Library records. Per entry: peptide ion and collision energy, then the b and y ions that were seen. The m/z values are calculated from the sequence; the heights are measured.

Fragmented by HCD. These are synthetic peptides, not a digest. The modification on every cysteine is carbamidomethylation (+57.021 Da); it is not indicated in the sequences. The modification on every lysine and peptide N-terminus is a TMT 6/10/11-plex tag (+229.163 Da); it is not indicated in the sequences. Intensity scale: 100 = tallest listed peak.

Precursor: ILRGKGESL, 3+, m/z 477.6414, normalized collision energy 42
132.102 46 y1
219.134 46 y2
306.723 15 b3++
335.234 2 b4++
343.254 100 b1
456.338 50 b2
488.293 14 y7++
542.374 4 b6++
544.835 41 y8++
606.895 3 b7++
612.439 3 b3
669.461 24 b4
762.456 4 y5
819.477 20 y6

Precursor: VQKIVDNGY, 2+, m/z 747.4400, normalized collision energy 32
329.239 10 b1
457.297 5 b2
464.323 21 b4++
513.857 22 b5++
571.371 100 b6++
628.392 23 b7++
656.903 16 b8++
814.555 4 b3
927.639 4 b4
1026.708 2 b5
1037.583 5 y7
1141.734 2 b6
1165.641 9 y8

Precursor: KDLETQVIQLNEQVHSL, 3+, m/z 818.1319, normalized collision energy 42
110.071 64 immonium H
132.102 1 y1
219.134 2 y2
228.134 7 y4++
294.218 2 b1++
351.731 41 b2++
356.193 23 y3
408.273 7 b3++
455.261 2 y4
472.794 23 b4++
523.318 21 b5++
587.348 100 b6++
636.882 66 b7++
693.424 26 b8++
702.455 12 b2
757.453 15 b9++
813.995 1 b10++
815.539 3 b3
944.582 8 b4
1045.629 4 b5
1173.688 11 b6
1272.756 6 b7
1385.840 3 b8

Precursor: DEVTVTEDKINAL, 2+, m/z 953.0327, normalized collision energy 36
203.139 1 y2
345.197 62 b1
474.240 100 b2
573.308 52 b3
674.356 44 b4
738.403 52 b9++
773.424 30 b5
780.938 20 y12++
787.524 45 y5
794.945 24 b10++
851.967 42 b11++
874.472 14 b6
887.485 17 b12++
902.551 13 y6
1003.515 9 b7
1031.593 6 y7
1118.542 33 b8
1132.641 19 y8
1231.710 9 y9
1332.757 13 y10
1431.826 7 y11
1560.868 3 y12

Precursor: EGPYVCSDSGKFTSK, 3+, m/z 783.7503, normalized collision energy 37
359.213 46 b1
376.276 31 y1
416.234 27 b2
463.308 18 y2
513.287 5 b3
534.845 4 y5++
563.355 12 y6++
564.355 22 y3
606.871 100 y7++
664.385 9 y8++
676.350 24 b4
707.901 10 y9++
711.424 22 y4
775.419 30 b5
787.916 23 y10++
819.914 15 b11++
837.450 17 y11++
893.448 7 b12++
918.982 5 y12++
935.449 9 b6
943.972 5 b13++
967.508 21 y13++
987.488 8 b14++
996.019 43 y14++
1125.703 5 y6
1137.508 36 b8
1212.735 9 y7
1224.540 4 b9
1574.825 11 y10

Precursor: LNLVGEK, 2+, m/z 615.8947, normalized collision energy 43
343.254 55 b1
376.276 56 y1
457.297 100 b2
505.318 15 y2
562.340 75 y3
570.381 61 b3
661.408 35 y4
669.450 28 b4
726.471 11 b5
774.492 12 y5
855.514 9 b6
888.535 17 y6